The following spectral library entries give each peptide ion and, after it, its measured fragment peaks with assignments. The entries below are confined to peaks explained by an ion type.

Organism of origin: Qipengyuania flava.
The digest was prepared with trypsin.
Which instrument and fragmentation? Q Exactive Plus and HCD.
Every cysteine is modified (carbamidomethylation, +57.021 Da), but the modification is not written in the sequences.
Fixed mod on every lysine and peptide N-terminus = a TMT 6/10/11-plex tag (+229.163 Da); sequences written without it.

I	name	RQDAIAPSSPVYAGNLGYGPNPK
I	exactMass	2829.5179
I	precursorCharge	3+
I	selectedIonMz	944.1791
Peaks
[136.0755,160](immonium Y) [212.1023,86](internal PN) [230.1694,136](whole tag) [315.1812,86](b3²⁺) [376.2748,95](y1) [442.7596,98](b6²⁺) [473.3275,1000](y2) [569.3102,106](b9-H2O²⁺) [578.3179,168](b9²⁺) [617.8392,83](b10-H2O²⁺)
[626.8486,101](b10²⁺) [629.3554,174](b3) [676.3787,367](b11²⁺) [684.4232,344](y4) [741.4440,588](y5) [757.9113,275](b12²⁺) [793.4277,219](b13²⁺) [813.4780,141](b5) [821.9385,139](b14²⁺) [867.4857,75](b6-NH3)
[878.9572,274](b15²⁺) [884.5170,258](b6) [904.5132,169](y6) [935.5067,134](b16²⁺) [961.5300,469](y7) [964.0215,147](b17²⁺) [1045.5389,71](b18²⁺) [1137.6152,70](b9-H2O) [1245.6774,122](y10) [1323.7506,74](a11)
[1351.7407,80](b11)
$$$$
Estimated confidence: confident

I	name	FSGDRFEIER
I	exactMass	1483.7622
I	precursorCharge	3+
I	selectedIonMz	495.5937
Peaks
[112.0870,216](immonium R-NH3) [120.0809,555](immonium F) [158.0924,233](y1-NH3) [175.1187,1000](y1) [230.1691,685](whole tag) [377.2381,76](b1) [396.7137,128](b5²⁺) [417.2455,117](y3) [425.2308,432](y6²⁺) [534.7687,307](b7²⁺)
[546.2888,107](y4) [636.3154,285](b4) [655.8274,225](b9²⁺) [693.3566,89](y5) [775.3953,98](b5-NH3) [831.4514,329](y6-H2O)
$$$$
Estimated confidence: confident

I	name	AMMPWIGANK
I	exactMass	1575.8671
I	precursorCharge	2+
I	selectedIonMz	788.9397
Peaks
[230.1696,1000](whole tag) [273.2126,118](a1) [301.2066,349](b1) [376.2746,368](y1) [404.2522,133](a2) [432.2469,701](b2) [490.3201,113](y2) [535.2933,172](a3) [561.3572,97](y3) [563.2878,632](b3)
[618.3769,505](y4) [731.4582,224](y5) [818.4233,120](a5) [846.4142,147](b5) [959.4894,61](b6) [1014.5923,516](y7) [1145.6212,47](y8) [1276.6785,45](y9)
$$$$
Estimated confidence: confident